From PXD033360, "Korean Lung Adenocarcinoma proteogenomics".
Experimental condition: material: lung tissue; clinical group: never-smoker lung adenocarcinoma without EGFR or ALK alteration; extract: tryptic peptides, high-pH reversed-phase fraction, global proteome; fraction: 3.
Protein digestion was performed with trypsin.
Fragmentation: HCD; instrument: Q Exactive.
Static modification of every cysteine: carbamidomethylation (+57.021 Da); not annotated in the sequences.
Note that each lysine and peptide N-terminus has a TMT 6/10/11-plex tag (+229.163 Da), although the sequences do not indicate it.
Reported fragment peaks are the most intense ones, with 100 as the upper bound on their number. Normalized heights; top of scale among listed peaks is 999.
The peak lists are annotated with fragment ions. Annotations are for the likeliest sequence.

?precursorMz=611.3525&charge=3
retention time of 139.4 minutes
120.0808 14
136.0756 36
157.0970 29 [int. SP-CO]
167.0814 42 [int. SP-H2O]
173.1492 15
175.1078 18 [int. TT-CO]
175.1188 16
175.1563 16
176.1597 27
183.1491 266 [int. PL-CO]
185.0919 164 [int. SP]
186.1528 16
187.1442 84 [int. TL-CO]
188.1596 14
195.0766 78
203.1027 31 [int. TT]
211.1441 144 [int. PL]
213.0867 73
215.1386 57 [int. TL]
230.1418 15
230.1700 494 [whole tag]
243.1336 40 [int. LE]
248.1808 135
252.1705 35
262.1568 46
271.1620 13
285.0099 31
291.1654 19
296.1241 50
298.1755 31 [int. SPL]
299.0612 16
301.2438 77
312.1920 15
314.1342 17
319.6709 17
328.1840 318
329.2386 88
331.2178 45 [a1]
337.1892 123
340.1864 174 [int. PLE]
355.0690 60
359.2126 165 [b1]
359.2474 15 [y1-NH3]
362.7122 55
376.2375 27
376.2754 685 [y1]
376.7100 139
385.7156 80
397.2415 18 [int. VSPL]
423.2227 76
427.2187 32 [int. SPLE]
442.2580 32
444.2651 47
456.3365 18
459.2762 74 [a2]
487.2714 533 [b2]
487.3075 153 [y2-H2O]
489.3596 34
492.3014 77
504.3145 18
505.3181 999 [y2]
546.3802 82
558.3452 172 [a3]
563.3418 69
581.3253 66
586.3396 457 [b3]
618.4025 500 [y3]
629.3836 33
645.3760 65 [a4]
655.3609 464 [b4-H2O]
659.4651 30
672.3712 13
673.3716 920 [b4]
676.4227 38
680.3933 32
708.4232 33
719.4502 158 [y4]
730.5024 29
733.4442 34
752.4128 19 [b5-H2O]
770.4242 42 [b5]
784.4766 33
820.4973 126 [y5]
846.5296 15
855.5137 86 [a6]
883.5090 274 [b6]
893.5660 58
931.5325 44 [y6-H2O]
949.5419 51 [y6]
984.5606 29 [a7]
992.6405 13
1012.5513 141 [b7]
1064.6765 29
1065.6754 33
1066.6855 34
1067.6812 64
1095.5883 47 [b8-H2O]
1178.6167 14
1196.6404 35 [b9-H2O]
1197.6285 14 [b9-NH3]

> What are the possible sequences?
EQVSPLETTLEK (confidence 0.99)
Another precursor seems to contribute: VYAIGIK, 2+, precursor 611.40. Ions: 489.36 -> y2 | 492.30 -> b2 | 546.38 -> y3 | 563.34 -> b3 | 659.47 -> y4 | 676.42 -> b4 | 730.50 -> y5 | 733.44 -> b5 | 846.53 -> b6 | 893.57 -> y6